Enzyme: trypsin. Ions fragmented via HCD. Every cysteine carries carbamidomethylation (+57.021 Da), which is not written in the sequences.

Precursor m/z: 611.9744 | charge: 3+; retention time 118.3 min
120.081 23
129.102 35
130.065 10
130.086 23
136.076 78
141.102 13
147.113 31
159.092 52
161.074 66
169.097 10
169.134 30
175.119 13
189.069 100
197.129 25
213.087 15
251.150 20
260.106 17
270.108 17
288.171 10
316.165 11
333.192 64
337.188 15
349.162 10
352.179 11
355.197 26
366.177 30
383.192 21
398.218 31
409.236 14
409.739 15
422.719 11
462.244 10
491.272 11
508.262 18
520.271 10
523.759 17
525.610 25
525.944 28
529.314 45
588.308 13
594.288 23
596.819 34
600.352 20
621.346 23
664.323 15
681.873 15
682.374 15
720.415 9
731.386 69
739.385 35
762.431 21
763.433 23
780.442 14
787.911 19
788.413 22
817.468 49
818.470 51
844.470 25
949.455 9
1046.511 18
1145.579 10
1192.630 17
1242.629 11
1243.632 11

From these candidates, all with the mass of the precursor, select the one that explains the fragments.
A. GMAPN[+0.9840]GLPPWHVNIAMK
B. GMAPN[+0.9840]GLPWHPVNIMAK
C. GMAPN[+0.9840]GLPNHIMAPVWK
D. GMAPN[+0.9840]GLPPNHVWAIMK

Candidate C. b and y ions that find a matching peak: 8 for A, 8 for B, 14 for C and 8 for D.

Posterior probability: 0.99
Labelled peaks: y1-H2O = 129.10, y1-NH3 = 130.09, internal-AP-CO = 141.10, y1 = 147.11, imm(W) = 159.09, a2 = 161.07, internal-AP = 169.10, internal-PV-CO = 169.13, b2 = 189.07, internal-PV = 197.13, internal-PN[+0.9840] = 213.09, internal-HI = 251.15, b3 = 260.11, internal-PN[+0.9840]G = 270.11, y2-NH3 = 316.17, y2 = 333.19, internal-PNH = 349.16, internal-PN[+0.9840]GL = 383.19, internal-LPNH = 462.24, y8++ = 491.27, y14+++ = 525.61, y14+++ iso1 = 525.94, y4 = 529.31, y10-NH3++ = 588.31, internal-PN[+0.9840]GLPN = 594.29, y10++ = 596.82, y5 = 600.35, internal-PNHIMA = 664.32, y12++ = 681.87, y12++ iso1 = 682.37, y6 = 731.39, y13++ = 739.39, y14++ = 787.91, y14++ iso1 = 788.41, y7 = 844.47, y10 = 1192.63